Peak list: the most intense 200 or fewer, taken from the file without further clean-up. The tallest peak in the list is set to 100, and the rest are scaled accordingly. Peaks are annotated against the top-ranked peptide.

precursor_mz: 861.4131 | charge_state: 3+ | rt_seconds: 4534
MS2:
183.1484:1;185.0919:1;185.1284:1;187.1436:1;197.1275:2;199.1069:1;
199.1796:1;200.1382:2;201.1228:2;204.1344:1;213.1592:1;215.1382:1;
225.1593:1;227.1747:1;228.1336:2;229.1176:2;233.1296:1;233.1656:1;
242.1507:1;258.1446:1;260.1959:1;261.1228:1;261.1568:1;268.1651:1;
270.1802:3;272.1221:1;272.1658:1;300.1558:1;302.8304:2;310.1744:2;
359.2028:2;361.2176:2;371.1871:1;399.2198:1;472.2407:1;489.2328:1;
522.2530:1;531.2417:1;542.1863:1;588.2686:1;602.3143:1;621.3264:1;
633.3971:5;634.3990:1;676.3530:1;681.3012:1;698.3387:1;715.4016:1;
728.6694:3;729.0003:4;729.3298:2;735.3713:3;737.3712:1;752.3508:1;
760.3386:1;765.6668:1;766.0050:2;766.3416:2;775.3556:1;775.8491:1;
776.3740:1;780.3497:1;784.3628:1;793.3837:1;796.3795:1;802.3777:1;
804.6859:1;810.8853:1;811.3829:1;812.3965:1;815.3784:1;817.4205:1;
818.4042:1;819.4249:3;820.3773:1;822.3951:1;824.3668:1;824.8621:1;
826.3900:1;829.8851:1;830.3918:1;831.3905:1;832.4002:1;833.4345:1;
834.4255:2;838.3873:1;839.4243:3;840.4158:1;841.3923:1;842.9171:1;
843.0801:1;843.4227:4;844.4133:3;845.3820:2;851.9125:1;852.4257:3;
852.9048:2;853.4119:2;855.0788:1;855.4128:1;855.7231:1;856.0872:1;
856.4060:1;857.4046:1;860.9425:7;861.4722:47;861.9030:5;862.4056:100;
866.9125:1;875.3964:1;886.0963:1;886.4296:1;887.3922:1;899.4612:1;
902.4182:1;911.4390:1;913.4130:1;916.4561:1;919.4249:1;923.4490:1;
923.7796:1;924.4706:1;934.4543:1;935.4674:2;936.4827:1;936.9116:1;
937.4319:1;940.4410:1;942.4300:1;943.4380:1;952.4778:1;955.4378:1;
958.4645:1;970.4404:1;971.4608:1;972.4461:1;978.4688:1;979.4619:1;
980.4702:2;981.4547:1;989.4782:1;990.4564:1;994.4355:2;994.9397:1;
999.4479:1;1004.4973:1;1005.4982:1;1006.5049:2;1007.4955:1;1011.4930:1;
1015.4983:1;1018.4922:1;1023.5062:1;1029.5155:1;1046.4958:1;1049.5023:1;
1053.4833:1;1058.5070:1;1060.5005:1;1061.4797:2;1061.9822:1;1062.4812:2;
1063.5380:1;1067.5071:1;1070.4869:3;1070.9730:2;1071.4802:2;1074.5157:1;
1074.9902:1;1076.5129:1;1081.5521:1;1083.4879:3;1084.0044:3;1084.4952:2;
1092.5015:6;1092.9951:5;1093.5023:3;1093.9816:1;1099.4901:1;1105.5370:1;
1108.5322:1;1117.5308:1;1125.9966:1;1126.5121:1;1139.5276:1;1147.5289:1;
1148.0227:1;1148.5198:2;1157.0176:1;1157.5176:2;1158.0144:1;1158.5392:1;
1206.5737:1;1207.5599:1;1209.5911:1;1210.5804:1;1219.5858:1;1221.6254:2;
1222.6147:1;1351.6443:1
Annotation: 270.1802 is b(3), 359.2028 is y(3), 399.2198 is b(4), 602.3143 is y(11)-H2O²⁺, 621.3264 is y(5), 735.3713 is y(6), 752.3508 is y(14)-H2O²⁺, 817.4205 is y(7)-NH3, 855.7231 is parent-NH3³⁺, 887.3922 is y(16)²⁺, 936.9116 is y(17)²⁺, 994.4355 is y(18)²⁺, 994.9397 is y(18)²⁺+i, 1061.4797 is b(10), 1062.4812 is b(10)+i, 1063.5380 is y(9), 1083.4879 is y(20)-H2O²⁺, 1084.0044 is y(20)-NH3²⁺, 1092.5015 is y(20)²⁺, 1092.9951 is y(20)²⁺+i, 1093.5023 is y(20)²⁺+2i, 1148.5198 is y(21)-NH3²⁺, 1157.0176 is y(21)²⁺, 1157.5176 is b(11)-H2O, 1206.5737 is y(22)²⁺, 1221.6254 is y(11)
Best candidate: GLVEPVDVVDNADGTQTVNYVPSR, carrying a potassium ion in place of a proton (+37.956 Da) at an undetermined site, probability 0.40
Neutral mass: 2581.217 Da

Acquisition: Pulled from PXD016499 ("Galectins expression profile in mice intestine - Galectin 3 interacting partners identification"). Material from Mus musculus was analysed. Recorded for this sample: strain: C57BL/6; material: jejunum enterocytes. Proteins were cut into peptides with trypsin. Fragmentation technique: HCD.